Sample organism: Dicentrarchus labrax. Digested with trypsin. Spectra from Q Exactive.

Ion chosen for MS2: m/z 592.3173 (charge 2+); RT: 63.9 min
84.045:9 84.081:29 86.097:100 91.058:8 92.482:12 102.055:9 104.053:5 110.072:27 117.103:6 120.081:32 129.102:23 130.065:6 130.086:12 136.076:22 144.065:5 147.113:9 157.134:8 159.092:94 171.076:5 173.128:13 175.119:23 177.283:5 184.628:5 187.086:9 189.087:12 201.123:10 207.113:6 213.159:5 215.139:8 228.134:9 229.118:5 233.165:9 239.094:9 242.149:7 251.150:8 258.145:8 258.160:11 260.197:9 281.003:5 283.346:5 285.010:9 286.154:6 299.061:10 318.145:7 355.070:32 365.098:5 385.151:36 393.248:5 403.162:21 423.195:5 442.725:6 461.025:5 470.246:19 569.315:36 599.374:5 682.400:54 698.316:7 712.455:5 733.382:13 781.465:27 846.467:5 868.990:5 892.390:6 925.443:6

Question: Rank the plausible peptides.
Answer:
1. DTWVLVSAHR (prob. 0.98)

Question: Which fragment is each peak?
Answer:
y1	175.119
y4	470.246
y5	569.315
y6	682.400
y7	781.465
b3	403.162
b3-H2O	385.151
a2	189.087
int VL	213.159
int VSA	258.145
int WV-CO	258.160
int WV	286.154
immonium L/I	86.097
immonium H	110.072
immonium W	159.092

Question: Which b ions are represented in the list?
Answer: b3.

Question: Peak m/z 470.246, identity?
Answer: m/z 470.246 is identified as y4, representing the last 4 residues (SAHR), charge 1+.

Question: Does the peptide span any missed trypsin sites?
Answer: None present.

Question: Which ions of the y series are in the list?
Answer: y1, y4, y5, y6 and y7.